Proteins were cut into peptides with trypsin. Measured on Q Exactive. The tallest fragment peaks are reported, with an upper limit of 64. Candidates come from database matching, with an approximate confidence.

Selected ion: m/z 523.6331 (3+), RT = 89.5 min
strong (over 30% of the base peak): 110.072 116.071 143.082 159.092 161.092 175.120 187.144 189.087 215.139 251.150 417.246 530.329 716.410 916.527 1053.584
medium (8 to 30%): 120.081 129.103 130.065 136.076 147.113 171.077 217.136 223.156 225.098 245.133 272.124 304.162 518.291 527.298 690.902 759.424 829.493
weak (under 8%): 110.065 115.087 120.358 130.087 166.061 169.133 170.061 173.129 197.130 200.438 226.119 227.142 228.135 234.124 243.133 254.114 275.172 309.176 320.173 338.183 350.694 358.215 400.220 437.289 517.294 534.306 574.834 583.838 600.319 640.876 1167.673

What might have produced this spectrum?
STTLLHSLWLLER (very high)

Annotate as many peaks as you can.
Imm-H = 110.072, Imm-W = 159.092, a2 = 161.092, b2-H2O = 171.077, y1 = 175.120, int(TL-CO) = 187.144, b2 = 189.087, int(TL-H2O) = 197.130, int(TL) = 215.139, int(LH-CO) = 223.156, int(HS) = 225.098, int(LE) = 243.133, int(LH) = 251.150, b3-H2O = 272.124, y2 = 304.162, int(LHS-H2O) = 320.173, int(LHS) = 338.183, y3-NH3 = 400.220, y3 = 417.246, y8-H2O^2 = 518.291, y8^2 = 527.298, y4 = 530.329, y9-H2O^2 = 574.834, y9^2 = 583.838, y11^2 = 690.902, y5 = 716.410, y6 = 829.493, y7 = 916.527, y8 = 1053.584

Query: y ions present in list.
y1, y2, y3, y4, y5, y6, y7, y8, y9 and y11.

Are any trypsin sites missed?
No, none.

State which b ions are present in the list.
b2.